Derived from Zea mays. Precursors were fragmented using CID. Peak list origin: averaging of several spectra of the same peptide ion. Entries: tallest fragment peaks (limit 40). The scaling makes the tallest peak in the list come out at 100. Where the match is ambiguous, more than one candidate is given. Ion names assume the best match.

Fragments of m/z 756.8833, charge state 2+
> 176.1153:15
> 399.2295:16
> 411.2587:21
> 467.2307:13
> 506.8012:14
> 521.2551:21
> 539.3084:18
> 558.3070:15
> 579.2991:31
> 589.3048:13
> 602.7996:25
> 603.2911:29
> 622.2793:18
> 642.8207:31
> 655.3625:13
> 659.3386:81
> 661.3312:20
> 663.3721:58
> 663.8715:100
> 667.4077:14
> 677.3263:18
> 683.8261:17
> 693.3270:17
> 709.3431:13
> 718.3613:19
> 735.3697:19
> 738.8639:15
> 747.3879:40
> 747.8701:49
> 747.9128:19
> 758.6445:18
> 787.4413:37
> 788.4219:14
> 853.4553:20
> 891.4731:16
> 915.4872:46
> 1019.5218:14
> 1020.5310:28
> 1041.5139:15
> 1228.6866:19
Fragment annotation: 891.47 [y7] | 1019.52 [y9] | 642.82 [y12++] | 622.28 [b7] | 735.37 [b8] | 683.83 [b13++] | 747.87 [precursor-H2O++]
First choice: EVAGHGAIAPHYYK
How sure: 90%
Competing matches: none in contention
PTMs: none
Chemical formula: C70H101N19O19
Order not fixed by the main ion series: E1-V2, A3-H5, G6-A7, A9-Y13